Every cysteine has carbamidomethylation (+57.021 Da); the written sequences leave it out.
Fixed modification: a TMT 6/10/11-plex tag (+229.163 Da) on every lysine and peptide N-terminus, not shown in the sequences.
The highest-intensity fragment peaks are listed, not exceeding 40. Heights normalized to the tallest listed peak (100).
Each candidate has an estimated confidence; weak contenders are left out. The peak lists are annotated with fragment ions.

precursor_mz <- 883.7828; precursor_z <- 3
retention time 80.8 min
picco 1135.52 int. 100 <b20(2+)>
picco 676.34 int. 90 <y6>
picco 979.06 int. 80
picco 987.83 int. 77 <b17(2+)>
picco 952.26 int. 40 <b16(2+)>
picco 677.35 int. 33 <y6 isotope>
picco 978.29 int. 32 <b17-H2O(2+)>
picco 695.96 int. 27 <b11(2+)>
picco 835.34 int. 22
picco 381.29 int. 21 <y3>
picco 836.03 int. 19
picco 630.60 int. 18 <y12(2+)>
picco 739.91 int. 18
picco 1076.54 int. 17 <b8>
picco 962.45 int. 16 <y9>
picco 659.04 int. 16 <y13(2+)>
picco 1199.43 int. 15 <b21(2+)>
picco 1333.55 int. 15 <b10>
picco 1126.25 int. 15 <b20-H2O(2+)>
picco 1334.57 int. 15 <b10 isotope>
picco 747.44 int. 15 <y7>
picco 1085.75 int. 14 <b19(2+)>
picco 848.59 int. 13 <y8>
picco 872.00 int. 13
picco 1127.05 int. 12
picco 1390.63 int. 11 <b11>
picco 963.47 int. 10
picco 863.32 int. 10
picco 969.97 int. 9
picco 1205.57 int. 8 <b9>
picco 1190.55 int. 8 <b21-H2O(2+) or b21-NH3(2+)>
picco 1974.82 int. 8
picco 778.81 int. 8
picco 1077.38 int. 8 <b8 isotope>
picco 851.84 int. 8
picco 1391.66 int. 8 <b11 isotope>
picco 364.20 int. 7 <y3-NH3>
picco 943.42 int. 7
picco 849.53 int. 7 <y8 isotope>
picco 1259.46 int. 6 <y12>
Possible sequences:
- SSSQEQSLEQGPSLNTAPVVQPH, probability 90%
Modifications: only the fixed ones; Elemental formula: C109[13C]4H182N31[15N]O41; Theoretical neutral mass: 2648.3245 Da; Precursor mass error: +0.8 ppm; Share of listed intensity explained: 74%; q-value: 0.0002; Source protein: Brefeldin A-inhibited guanine nucleotide-exchange protein 3 (Arfgef3, Q3UGY8); Protein positions: 1056-1078; Species: Mus musculus; Neutral mass: 2648.327 Da; Residues whose order the peaks leave open: S1-L8, P12-L14, P18-V19, P22-H23

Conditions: The sample was prepared from Mus musculus. Proteolytic enzyme: trypsin. Fragmentation was carried out by CID. Low-resolution MS/MS; allow 0.5 m/z on fragment masses.